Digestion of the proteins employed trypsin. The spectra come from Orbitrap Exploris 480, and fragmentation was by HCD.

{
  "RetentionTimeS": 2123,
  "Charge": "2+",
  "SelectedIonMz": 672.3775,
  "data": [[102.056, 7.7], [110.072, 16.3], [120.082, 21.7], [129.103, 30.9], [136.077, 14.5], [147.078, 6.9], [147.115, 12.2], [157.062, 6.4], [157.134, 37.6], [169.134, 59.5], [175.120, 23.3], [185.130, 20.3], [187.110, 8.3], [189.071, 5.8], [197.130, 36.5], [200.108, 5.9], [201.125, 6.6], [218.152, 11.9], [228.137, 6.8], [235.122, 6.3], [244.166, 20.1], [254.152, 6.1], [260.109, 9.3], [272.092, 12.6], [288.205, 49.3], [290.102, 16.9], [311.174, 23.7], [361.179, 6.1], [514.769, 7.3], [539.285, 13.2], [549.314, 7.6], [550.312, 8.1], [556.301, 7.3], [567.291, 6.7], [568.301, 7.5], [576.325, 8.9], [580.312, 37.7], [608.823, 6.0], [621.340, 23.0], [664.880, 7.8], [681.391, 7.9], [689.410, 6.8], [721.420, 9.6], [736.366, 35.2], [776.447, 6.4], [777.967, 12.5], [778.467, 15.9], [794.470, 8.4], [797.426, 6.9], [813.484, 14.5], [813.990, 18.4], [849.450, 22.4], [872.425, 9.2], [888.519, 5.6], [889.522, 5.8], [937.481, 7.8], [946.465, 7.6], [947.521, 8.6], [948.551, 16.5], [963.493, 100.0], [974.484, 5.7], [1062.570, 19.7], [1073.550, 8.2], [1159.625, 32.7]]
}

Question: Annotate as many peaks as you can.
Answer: 175.12 is y1 +R, 288.21 is y2 +I, 621.34 is y5 +FAD, 736.37 is y6 +D, 849.45 is y7 +L, 963.49 is y8 +N, 1062.57 is y9 +V, 1159.63 is y10 +P, 580.31 is y10++, 185.13 is b2 +AL, 946.47 is y8-NH3, 157.13 is a2, 169.13 is int. PV-CO, 197.13 is int. PV, 228.14 is int. NL, 311.17 is int. PVN, 539.29 is int. PVNLD, 120.08 is imm F

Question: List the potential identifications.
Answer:
* ALPVNLDFADIR [high, 99%]